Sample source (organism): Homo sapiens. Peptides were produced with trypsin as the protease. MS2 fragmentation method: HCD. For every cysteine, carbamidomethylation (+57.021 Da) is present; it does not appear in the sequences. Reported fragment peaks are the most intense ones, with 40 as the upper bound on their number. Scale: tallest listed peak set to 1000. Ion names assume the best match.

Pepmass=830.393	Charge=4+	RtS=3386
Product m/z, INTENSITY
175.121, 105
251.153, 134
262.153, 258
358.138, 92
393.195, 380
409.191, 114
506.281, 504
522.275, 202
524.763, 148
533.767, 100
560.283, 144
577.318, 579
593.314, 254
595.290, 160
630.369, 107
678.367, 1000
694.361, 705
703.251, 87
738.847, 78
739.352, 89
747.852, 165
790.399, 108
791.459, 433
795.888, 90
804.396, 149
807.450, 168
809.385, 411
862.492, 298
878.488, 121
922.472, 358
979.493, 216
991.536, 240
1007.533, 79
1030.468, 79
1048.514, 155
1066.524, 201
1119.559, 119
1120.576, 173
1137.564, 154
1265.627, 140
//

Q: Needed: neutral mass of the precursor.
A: The expression (m/z − 1.00728) × 4 evaluates to 3317.543 Da.

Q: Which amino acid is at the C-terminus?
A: Arginine, i.e. R.

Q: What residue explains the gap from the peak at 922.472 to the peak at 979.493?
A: Taking the difference yields 57.021, in agreement with glycine (G), residue mass 57.021.

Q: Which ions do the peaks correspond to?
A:
ion	m/z
y1	175.121
b2	251.153
y2	262.153
int. QGDG	358.138
y3	393.195
y4	506.281
b10-H2O²⁺	524.763
b10²⁺	533.767
y5	577.318
b5	595.290
y6	678.367
b6	694.361
b15-H2O²⁺	738.847
b15-H2O²⁺+i	739.352
b15²⁺	747.852
y7	791.459
b16-NH3²⁺	795.888
b16²⁺	804.396
b7	809.385
y8	862.492
b8	922.472
b9	979.493
y9	991.536
b10-H2O	1048.514
b10	1066.524
b11-H2O	1119.559
y10	1120.576
b11	1137.564
b12	1265.627

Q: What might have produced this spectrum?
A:
  LHSQEVDLGSAQGDGLM(+15.99)AGNDSEEALTALMSR (0.98)

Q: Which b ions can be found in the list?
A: b2, b5, b6, b7, b8, b9, b10, b11, b12, b15 and b16.